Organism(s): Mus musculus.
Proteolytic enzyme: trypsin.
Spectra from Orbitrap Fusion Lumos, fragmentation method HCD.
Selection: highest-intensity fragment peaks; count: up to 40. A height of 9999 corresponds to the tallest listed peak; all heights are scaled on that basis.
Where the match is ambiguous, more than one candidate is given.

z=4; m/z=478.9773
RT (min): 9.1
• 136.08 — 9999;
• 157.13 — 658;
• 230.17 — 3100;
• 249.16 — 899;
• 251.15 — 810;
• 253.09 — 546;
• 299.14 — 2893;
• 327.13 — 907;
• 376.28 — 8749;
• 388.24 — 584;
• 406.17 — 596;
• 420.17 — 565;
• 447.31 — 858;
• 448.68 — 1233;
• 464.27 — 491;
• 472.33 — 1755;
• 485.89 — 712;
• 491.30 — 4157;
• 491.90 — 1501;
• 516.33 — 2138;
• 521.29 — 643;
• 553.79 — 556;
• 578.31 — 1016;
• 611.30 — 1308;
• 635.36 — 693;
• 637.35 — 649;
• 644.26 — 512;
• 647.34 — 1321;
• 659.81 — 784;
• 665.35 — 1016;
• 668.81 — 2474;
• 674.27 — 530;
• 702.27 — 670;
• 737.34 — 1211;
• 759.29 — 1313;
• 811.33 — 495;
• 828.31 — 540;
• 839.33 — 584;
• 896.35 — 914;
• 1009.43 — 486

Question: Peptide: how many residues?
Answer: Number of residues: 14.

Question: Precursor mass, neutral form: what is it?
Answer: It comes to 1911.880 Da, via (m/z − 1.00728) × 4.

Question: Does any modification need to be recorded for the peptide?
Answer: Yes, the peptide is modified: a TMT 6/10/11-plex tag on K14.

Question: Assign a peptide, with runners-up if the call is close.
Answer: YYLHDDREGEGSDK[+229.1629]
Reliability: near certain

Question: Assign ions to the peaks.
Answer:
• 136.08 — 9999 [immonium Y];
• 157.13 — 658 [n/a];
• 230.17 — 3100 [whole tag];
• 249.16 — 899 [n/a];
• 251.15 — 810 [int(LH)];
• 253.09 — 546 [int(HD)];
• 299.14 — 2893 [a2+];
• 327.13 — 907 [b2+];
• 376.28 — 8749 [y1+];
• 388.24 — 584 [n/a];
• 406.17 — 596 [n/a];
• 420.17 — 565 [n/a];
• 447.31 — 858 [n/a];
• 448.68 — 1233 [n/a];
• 464.27 — 491 [n/a];
• 472.33 — 1755 [n/a];
• 485.89 — 712 [n/a];
• 491.30 — 4157 [y2+];
• 491.90 — 1501 [y11+++];
• 516.33 — 2138 [n/a];
• 521.29 — 643 [n/a];
• 553.79 — 556 [y8++];
• 578.31 — 1016 [n/a];
• 611.30 — 1308 [y9++];
• 635.36 — 693 [y4+];
• 637.35 — 649 [n/a];
• 644.26 — 512 [n/a];
• 647.34 — 1321 [n/a];
• 659.81 — 784 [y10-H2O++];
• 665.35 — 1016 [n/a];
• 668.81 — 2474 [y10++];
• 674.27 — 530 [n/a];
• 702.27 — 670 [n/a];
• 737.34 — 1211 [y11++];
• 759.29 — 1313 [n/a];
• 811.33 — 495 [n/a];
• 828.31 — 540 [n/a];
• 839.33 — 584 [n/a];
• 896.35 — 914 [n/a];
• 1009.43 — 486 [n/a]

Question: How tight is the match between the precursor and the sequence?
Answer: The calculated m/z comes out at 478.9773, for an error of 0.0 ppm.

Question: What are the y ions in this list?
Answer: y1, y2, y4, y8, y9, y10 and y11.

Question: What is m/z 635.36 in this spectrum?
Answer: The signal at m/z 635.36 corresponds to y4+, namely the last 4 residues (GSDK), charge 1+.